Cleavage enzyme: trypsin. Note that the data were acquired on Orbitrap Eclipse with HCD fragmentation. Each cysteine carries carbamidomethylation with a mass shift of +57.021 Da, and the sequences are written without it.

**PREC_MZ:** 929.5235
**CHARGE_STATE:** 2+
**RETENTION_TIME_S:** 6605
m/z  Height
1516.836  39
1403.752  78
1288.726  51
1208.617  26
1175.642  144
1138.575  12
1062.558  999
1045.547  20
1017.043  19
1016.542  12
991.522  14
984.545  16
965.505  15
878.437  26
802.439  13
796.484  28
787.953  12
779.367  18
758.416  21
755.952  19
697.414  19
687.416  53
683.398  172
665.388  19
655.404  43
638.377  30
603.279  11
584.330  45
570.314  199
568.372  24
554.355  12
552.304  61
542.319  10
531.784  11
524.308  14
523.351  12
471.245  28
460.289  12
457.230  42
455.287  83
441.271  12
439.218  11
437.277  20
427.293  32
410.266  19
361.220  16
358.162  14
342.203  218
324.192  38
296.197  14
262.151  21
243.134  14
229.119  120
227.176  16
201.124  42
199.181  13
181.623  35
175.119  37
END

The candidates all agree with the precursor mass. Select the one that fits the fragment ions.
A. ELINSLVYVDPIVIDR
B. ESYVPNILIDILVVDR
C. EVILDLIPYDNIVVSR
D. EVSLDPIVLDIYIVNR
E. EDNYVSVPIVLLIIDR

Pick C, EVILDLIPYDNIVVSR. For the b and y ions, the match counts are 2 for A, 1 for B, 19 for C, 2 for D and 1 for E.

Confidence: 0.99
Peak identities:
y1 175.119
internal IL-CO 199.181
a2 201.124
internal IL 227.176
b2 229.119
y2 262.151
b3-H2O 324.192
b3 342.203
y3 361.220
a4 427.293
b4-H2O 437.277
internal VILD 441.271
b4 455.287
y4 460.289
y9^2+ 531.784
a5 542.319
b5-H2O 552.304
b5 570.314
internal PYDNI 603.279
a6 655.404
b6-H2O 665.388
b6 683.398
y6 687.416
b7 796.484
y7 802.439
y8 965.505
y9 1062.558
y10 1175.642
y11 1288.726
y12 1403.752
y13 1516.836